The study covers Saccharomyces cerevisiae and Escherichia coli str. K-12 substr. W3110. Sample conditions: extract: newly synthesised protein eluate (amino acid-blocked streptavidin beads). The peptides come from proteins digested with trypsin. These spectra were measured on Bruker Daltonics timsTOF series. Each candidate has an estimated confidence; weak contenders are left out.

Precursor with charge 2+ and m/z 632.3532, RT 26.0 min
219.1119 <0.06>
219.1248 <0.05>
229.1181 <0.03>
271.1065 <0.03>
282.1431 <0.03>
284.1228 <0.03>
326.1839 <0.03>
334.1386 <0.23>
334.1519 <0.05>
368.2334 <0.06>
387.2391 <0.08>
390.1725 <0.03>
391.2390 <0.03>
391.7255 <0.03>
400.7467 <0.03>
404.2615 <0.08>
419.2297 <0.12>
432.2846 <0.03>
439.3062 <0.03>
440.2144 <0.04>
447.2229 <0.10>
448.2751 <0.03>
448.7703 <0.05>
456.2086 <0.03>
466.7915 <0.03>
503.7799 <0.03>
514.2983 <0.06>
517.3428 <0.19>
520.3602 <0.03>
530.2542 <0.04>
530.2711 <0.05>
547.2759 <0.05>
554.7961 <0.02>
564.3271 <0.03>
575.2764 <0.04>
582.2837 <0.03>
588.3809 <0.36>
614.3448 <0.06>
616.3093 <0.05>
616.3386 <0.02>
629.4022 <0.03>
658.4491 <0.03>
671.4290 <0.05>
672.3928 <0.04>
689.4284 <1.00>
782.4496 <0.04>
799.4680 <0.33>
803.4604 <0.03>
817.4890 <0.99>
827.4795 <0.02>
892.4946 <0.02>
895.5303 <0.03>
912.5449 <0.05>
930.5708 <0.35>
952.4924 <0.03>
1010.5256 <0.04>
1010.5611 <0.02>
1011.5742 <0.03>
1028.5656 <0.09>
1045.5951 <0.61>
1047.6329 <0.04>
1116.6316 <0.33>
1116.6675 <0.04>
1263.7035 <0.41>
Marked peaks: 404.2615 (y(3) +TKR); 517.3428 (y(4) +L); 588.3809 (y(5) +A); 689.4284 (y(6) +T); 817.4890 (y(7) +Q); 930.5708 (y(8) +L); 1045.5951 (y(9) +D); 1116.6316 (y(10) +A); 219.1119 (b(2) +FA); 334.1386 (b(3) +D); 447.2229 (b(4) +L); 575.2764 (b(5) +Q); 799.4680 (y(7)-H2O); 1028.5656 (y(9)-NH3); 514.2983 (y(9)-H2O^2); 419.2297 (a(4)); 1263.7035 (parent); 229.1181 (int DL)
Potential peptides: {"FADLQTALTKR": "99%"}
Calculated mass: 1262.6983 Da | Precursor error: -5.1 ppm | Share of listed intensity explained: 76% | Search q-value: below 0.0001 | Protein: Uronate isomerase (uxaC, Q8XAI7) | Protein positions: 215-225 | Residues the ladder does not order: T9-R11